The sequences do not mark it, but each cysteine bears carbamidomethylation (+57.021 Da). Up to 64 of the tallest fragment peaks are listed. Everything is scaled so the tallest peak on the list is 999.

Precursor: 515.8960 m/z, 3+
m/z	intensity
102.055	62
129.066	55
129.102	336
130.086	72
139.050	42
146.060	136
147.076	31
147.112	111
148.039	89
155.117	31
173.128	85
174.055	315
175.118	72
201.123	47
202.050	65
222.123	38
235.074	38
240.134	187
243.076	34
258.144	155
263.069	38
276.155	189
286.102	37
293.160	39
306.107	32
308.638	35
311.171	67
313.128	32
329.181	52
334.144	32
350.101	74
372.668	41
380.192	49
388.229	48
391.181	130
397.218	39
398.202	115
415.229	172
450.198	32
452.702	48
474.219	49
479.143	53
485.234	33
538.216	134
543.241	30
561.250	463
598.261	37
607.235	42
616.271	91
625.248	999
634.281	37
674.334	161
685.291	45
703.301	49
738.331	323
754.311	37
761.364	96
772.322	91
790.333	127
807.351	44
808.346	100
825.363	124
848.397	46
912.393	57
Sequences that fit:
* EKASW(+31.99)SSLSM(+15.99)DEK (90%)
Modifications: dioxidation on W5 and oxidation on M10 | Formula: C63H100N16O27S | Calculated monoisotopic mass: 1544.6665 Da | Share of listed intensity explained: 75% | Protein match: Cytochrome c oxidase subunit 4 isoform 1, mitochondrial (COX4I1, P13073) | Location: 66-78 | Precursor neutral mass: 1544.666 Da | Residues whose order the peaks leave open: E1-K2, S4-W5
Peak identities: a1 = 102.055 | y1-H2O = 129.102 | y1-NH3 = 130.086 | y1 = 147.112 | SL-CO internal = 173.128 | SL internal = 201.123 | SM(+15.99) internal = 235.074 | b2-H2O = 240.134 | b2 = 258.144 | M(+15.99)D internal = 263.069 | y2 = 276.155 | SW(+31.99) internal = 306.107 | b5-H2O 2+ = 308.638 | b3-H2O = 311.171 | y5 2+ = 313.128 | b3 = 329.181 | SM(+15.99)D internal = 350.101 | y3 = 391.181 | b4-H2O = 398.202 | b8-NH3 2+ = 452.702 | y4-CH4SO = 474.219 | SM(+15.99)DE internal = 479.143 | y4 = 538.216 | y5-CH4SO = 561.250 | y5-H2O = 607.235 | b5-H2O = 616.271 | y5 = 625.248 | b5 = 634.281 | y6-CH4SO = 674.334 | b6-H2O = 703.301 | y6 = 738.331 | y7-CH4SO = 761.364 | b7-H2O = 790.333 | y7-H2O = 807.351 | b7 = 808.346 | y7 = 825.363 | y8-CH4SO = 848.397 | y8 = 912.393

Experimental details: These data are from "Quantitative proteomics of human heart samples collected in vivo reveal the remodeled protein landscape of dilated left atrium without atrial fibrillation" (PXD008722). Species sampled: Homo sapiens. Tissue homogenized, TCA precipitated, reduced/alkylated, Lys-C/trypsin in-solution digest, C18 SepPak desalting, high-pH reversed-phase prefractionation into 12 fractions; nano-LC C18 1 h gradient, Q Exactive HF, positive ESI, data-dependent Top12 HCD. Sample details: material: right atrium biopsy; clinical group: mitral valve regurgitation; fraction: 2. The protease here was trypsin. The spectra were recorded with HCD fragmentation.